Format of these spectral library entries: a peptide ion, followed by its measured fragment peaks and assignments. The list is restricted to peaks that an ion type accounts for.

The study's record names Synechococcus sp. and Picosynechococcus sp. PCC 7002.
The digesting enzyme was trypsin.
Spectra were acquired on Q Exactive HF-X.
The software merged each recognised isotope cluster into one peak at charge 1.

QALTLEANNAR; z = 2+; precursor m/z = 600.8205
- moz=200.103 rel=33 ion=b2
- moz=215.139 rel=20 ion=internal LT
- moz=295.176 rel=19 ion=b3-H2O
- moz=296.160 rel=19 ion=b3-NH3
- moz=313.187 rel=22 ion=b3
- moz=397.208 rel=21 ion=b4-NH3
- moz=474.242 rel=11 ion=y4
- moz=545.279 rel=47 ion=y5
- moz=674.318 rel=89 ion=y6
- moz=787.400 rel=71 ion=y7
- moz=888.451 rel=100 ion=y8
- moz=1001.532 rel=57 ion=y9
Confidence in the match: 0.99

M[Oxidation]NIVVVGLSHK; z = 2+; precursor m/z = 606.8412
- moz=245.058 rel=20 ion=b2-NH3
- moz=262.085 rel=89 ion=b2
- moz=284.173 rel=25 ion=y2
- moz=311.172 rel=19 ion=b3-CH4SO
- moz=371.202 rel=25 ion=y3
- moz=375.169 rel=100 ion=b3
- moz=474.239 rel=17 ion=b4
- moz=541.306 rel=39 ion=y5
- moz=640.374 rel=40 ion=y6
- moz=739.449 rel=69 ion=y7
- moz=838.514 rel=79 ion=y8
- moz=951.604 rel=15 ion=y9
Confidence in the match: 0.99

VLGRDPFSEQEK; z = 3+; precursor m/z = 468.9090
- moz=213.161 rel=15 ion=b2
- moz=217.082 rel=52 ion=internal SE
- moz=258.111 rel=22 ion=internal EQ
- moz=258.145 rel=31 ion=y2-H2O
- moz=276.156 rel=20 ion=y2
- moz=327.211 rel=14 ion=internal LGR
- moz=329.156 rel=42 ion=internal GRD
- moz=386.205 rel=18 ion=y3-H2O
- moz=387.188 rel=29 ion=y3-NH3
- moz=404.214 rel=22 ion=y3
- moz=442.238 rel=56 ion=internal LGRD
- moz=541.309 rel=24 ion=b5
- moz=620.289 rel=66 ion=y5
- moz=644.320 rel=16 ion=y11-H2O 2+
- moz=864.410 rel=32 ion=y7
- moz=1192.556 rel=100 ion=y10
- moz=1305.635 rel=61 ion=y11
Confidence in the match: 0.99

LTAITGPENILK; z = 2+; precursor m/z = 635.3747
- moz=200.139 rel=46 ion=internal NI-CO
- moz=215.139 rel=23 ion=b2
- moz=228.134 rel=9 ion=internal NI
- moz=260.197 rel=7 ion=y2
- moz=268.165 rel=89 ion=b3-H2O
- moz=286.176 rel=25 ion=b3
- moz=369.214 rel=10 ion=internal ITGP
- moz=487.320 rel=11 ion=y4
- moz=713.417 rel=12 ion=y6
- moz=770.440 rel=64 ion=y7
- moz=871.488 rel=100 ion=y8
- moz=984.563 rel=19 ion=y9
- moz=1055.602 rel=40 ion=y10
- moz=1156.651 rel=7 ion=y11
Confidence in the match: 0.99